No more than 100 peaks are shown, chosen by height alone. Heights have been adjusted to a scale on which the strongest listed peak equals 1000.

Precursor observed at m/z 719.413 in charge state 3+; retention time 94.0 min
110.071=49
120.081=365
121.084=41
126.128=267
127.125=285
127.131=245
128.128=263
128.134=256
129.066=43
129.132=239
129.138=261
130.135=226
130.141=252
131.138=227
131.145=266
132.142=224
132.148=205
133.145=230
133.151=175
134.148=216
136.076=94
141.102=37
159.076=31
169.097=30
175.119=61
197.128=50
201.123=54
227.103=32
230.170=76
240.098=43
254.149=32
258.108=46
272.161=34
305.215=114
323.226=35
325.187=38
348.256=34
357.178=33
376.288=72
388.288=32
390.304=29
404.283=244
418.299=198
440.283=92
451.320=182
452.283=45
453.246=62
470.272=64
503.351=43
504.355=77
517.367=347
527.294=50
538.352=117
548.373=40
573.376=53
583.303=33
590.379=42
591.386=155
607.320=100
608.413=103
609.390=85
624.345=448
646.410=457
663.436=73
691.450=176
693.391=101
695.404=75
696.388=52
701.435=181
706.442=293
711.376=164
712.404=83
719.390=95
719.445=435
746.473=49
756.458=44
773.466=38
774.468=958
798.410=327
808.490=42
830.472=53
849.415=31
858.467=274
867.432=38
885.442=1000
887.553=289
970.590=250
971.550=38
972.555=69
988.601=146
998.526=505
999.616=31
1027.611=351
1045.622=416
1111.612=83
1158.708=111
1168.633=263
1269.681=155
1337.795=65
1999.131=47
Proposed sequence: [TMTpro]-LVEQLTGLISSSPGPPTR (very high, 99%)
Mods: a TMTpro tag on the N-terminus
Elemental formula: C89[13C]7H163N23[15N]2O30
Theoretical neutral mass: 2155.2173 Da
Backbone bonds with an ion: 15 of 17
Precursor neutral mass: 2155.217 Da
Fragment assignments: 175.119: y1+ +R; 470.272: y4+ +PPT; 527.294: y5+ +G; 624.345: y6+ +P; 711.376: y7+ +S; 798.410: y8+ +S; 885.442: y9+ +S; 998.526: y10+ +I; 1111.612: y11+ +L; 1168.633: y12+ +G; 1269.681: y13+ +T; 418.299: b1+ +[TMTpro]-L; 517.367: b2+ +V; 646.410: b3+ +E; 774.468: b4+ +Q; 887.553: b5+ +L; 988.601: b6+ +T; 1045.622: b7+ +G; 1158.708: b8+ +L; 453.246: y4-NH3+; 607.320: y6-NH3+; 867.432: y9-H2O+; 756.458: b4-H2O+; 970.590: b6-H2O+; 1027.611: b7-H2O+; 390.304: a1+; 746.473: a4+; 159.076: internal TG; 201.123: internal IS; 240.098: internal EQ-H2O; 254.149: internal LTG-H2O; 258.108: internal EQ; 272.161: internal LTG; 357.178: internal VEQ; 305.215: whole tag; 126.128: reporter ion; 127.125: reporter ion; 127.131: reporter ion; 128.128: reporter ion; 128.134: reporter ion; 129.132: reporter ion; 129.138: reporter ion; 130.135: reporter ion; 130.141: reporter ion; 131.138: reporter ion; 131.145: reporter ion; 132.142: reporter ion; 132.148: reporter ion; 133.145: reporter ion; 133.151: reporter ion; 134.148: reporter ion

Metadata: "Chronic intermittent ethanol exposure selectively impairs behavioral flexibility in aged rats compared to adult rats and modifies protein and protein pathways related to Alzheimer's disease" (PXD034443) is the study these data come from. Organism(s): Rattus norvegicus. Peptides were produced with trypsin as the protease. Acquisition was done on Q Exactive HF.